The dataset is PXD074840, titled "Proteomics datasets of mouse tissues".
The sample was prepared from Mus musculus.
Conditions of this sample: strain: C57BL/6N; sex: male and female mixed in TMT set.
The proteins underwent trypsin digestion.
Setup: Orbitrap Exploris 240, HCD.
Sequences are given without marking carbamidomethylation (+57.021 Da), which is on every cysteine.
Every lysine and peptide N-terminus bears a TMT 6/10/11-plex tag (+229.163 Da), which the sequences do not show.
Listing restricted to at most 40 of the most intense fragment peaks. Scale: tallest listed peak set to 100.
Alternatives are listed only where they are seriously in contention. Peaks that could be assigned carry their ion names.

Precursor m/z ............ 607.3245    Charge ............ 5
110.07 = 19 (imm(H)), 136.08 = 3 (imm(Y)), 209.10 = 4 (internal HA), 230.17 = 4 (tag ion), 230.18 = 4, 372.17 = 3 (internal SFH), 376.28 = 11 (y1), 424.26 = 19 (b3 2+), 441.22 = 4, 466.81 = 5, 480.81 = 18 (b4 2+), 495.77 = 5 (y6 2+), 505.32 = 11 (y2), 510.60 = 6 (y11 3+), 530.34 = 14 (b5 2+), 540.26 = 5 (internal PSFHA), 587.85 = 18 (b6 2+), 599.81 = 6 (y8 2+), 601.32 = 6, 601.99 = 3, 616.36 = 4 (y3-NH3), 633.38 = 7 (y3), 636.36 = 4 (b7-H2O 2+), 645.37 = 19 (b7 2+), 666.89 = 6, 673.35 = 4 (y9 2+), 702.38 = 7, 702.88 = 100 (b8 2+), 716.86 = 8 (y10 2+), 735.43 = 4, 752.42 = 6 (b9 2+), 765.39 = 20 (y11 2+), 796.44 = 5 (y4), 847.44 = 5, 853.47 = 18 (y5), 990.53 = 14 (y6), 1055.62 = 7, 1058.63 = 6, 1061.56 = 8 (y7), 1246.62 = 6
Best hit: KMEIVDDDVPSFHAHGYQEK
Confidence in the match: 0.90
Molecular formula: C127[13C]12H213N30[15N]3O40S
Theoretical neutral mass: 3031.5682 Da
Error: +5.9 ppm
Intensity explained: 86%
Stretches of unproven order: K1-E3